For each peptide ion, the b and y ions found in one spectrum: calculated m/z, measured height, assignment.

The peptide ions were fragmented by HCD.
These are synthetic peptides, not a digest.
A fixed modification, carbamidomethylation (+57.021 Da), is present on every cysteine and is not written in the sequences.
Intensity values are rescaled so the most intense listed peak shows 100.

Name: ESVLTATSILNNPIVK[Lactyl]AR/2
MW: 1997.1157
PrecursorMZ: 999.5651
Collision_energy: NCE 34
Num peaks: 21
175.12 20 y1
217.08 9 b2
246.16 11 y2
316.15 22 b3
429.23 9 b4
446.27 31 y3
530.28 5 b5
545.34 13 y4
601.32 6 b6
658.42 4 y5
755.48 52 y6
869.52 29 y7
983.56 73 y8
1096.65 100 y9
1209.73 37 y10
1296.76 56 y11
1397.81 67 y12
1468.85 49 y13
1552.86 6 b15
1569.90 34 y14
1682.98 6 y15

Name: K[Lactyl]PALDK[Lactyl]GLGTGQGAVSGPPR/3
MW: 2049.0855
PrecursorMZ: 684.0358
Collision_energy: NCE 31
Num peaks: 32
175.12 9 y1
213.63 1 y4^2
257.14 2 y5^2
272.17 7 y2
298.18 2 b2
369.22 5 y3
370.71 1 y8^2
426.25 8 y4
427.73 1 b7^2
482.30 1 b4
484.28 1 b8^2
512.79 3 b9^2
513.28 13 y5
563.31 3 b10^2
591.82 1 b11^2
597.32 2 b5
612.35 6 y6
655.85 1 b12^2
683.38 100 y7
719.88 1 b14^2
740.40 9 y8
797.44 3 b6
854.46 2 b7
868.46 1 y9
889.97 1 b18^2
925.48 3 y10
925.49 3 y19^2
967.55 4 b8
1024.57 2 b9
1026.53 1 y11
1083.55 3 y12
1182.64 1 b11

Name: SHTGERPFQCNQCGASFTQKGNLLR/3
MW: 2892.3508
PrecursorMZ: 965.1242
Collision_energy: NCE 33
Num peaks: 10
175.12 60 y1
225.10 48 b2
288.20 24 y2
326.15 13 b3
401.29 11 y3
515.33 16 y4
572.35 100 y5
668.31 5 b6
830.34 13 b14^2
912.43 9 b8

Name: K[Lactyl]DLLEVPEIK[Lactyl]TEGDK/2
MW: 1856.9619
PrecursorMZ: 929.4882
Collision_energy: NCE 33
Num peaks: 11
147.11 31 y1
262.14 18 y2
316.15 2 b2
319.16 100 y3
429.23 37 b3
542.32 19 b4
671.36 2 b5
770.43 2 b6
996.52 4 b8
1109.61 2 b9
1542.83 2 y13

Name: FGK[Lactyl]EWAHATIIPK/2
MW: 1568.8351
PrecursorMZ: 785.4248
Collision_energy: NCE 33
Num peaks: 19
147.11 24 y1
244.17 100 y2
357.25 6 y3
405.21 17 b3
534.26 5 b4
550.76 4 b9^2
571.38 3 y5
642.42 4 y6
720.34 4 b5
779.48 6 y7
791.37 6 b6
850.51 7 y8
928.43 14 b7
999.47 17 b8
1036.59 5 y9
1100.52 22 b9
1165.64 7 y10
1213.60 26 b10
1326.68 27 b11

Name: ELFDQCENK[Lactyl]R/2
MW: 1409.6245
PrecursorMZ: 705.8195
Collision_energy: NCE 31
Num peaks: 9
175.12 100 y1
243.13 60 b2
375.24 17 y2
389.68 1 y5^2
489.28 40 y3
505.23 2 b4
618.32 32 y4
793.32 1 b6
1236.52 2 b9

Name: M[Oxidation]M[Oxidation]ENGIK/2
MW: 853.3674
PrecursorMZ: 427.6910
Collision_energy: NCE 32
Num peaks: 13
147.11 100 y1
216.13 2 y4^2
260.20 7 y2
295.08 15 b2
317.22 21 y3
354.17 31 y6^2
424.12 5 b3
431.26 66 y4
538.16 4 b4
560.30 64 y5
595.19 16 b5
707.34 27 y6
708.27 2 b6

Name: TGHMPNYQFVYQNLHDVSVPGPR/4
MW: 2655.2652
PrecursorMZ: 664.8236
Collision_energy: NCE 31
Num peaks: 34
165.10 4 y3^2
175.12 45 y1
213.63 8 y4^2
214.09 3 b4^2
296.14 32 b3
319.64 15 b6^2
401.17 19 b7^2
426.25 99 y4
427.18 36 b4
465.20 24 b8^2
482.25 58 y9^2
538.73 8 b9^2
538.80 18 y10^2
595.82 17 y11^2
612.35 34 y6
638.27 39 b6
659.85 21 y12^2
711.41 27 y7
741.38 100 y13^2
790.91 43 y14^2
795.71 7 b21^3
801.33 21 b7
826.44 15 y8
833.41 15 y21^3
852.41 11 y22^3
864.45 75 y15^2
928.48 4 y16^2
929.39 13 b8
963.50 56 y9
1076.46 15 b9
1076.58 6 y10
1190.63 13 y11
1466.65 2 b12
1481.75 1 y13